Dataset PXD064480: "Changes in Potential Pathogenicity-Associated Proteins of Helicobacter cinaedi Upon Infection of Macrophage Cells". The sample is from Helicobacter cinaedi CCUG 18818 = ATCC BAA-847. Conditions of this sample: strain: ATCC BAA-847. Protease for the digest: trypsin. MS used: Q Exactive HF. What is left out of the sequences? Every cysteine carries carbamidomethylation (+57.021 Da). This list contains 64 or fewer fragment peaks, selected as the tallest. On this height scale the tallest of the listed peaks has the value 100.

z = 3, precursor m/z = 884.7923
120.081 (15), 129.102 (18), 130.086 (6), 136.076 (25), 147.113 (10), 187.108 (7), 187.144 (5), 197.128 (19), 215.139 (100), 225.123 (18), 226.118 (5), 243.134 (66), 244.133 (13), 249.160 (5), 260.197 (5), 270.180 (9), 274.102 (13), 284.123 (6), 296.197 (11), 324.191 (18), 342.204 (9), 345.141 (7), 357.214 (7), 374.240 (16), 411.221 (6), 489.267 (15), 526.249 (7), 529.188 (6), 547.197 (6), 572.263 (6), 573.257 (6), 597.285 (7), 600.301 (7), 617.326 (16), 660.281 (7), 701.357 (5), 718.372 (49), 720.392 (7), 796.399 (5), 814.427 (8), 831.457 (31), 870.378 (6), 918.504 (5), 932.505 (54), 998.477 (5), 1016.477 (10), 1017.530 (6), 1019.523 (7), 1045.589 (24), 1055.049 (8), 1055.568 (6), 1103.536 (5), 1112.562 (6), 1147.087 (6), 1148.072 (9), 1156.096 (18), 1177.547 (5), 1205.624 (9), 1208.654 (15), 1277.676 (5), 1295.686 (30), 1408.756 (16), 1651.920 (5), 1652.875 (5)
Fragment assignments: 147.113 [y1 +K] | 260.197 [y2 +L] | 374.240 [y3 +N] | 489.267 [y4 +D] | 617.326 [y5 +Q] | 718.372 [y6 +T] | 831.457 [y7 +L] | 932.505 [y8 +T] | 1045.589 [y9 +L] | 1208.654 [y10 +Y] | 1295.686 [y11 +S] | 1408.756 [y12 +L] | 918.504 [y16 2+] | 1055.049 [y19 2+ +ASD] | 1112.562 [y20 2+ +N(+0.98)] | 1156.096 [y21 2+ +S] | 1205.624 [y22 2+ +V] | 243.134 [b2 +EL] | 342.204 [b3 +V] | 129.102 [y1-H2O] | 130.086 [y1-NH3] | 357.214 [y3-NH3] | 600.301 [y5-NH3] | 814.427 [y7-NH3] | 1277.676 [y11-H2O] | 1147.087 [y21-H2O 2+] | 225.123 [b2-H2O] | 324.191 [b3-H2O] | 411.221 [b4-H2O] | 526.249 [b5-H2O] | 597.285 [b6-H2O] | 870.378 [b9-H2O] | 215.139 [a2] | 187.108 [int. VS] | 274.102 [int. SN(+0.98)A] | 345.141 [int. TQD] | 136.076 [imm Y]
Leading candidate: ELVSN(+0.98)ASDALDKLSYLTLTQDNLK, very high
Mods: deamidation on N5
Molecular formula: C115H190N28O43
Precursor error: +0.3 ppm
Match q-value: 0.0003
From protein: Chaperone protein HtpG (htpG, A0AAI8MM16)
Residues: 32-55
Precursor neutral mass: 2651.355 Da
Stretches of unproven order: E1-L2, A6-D8, A9-K12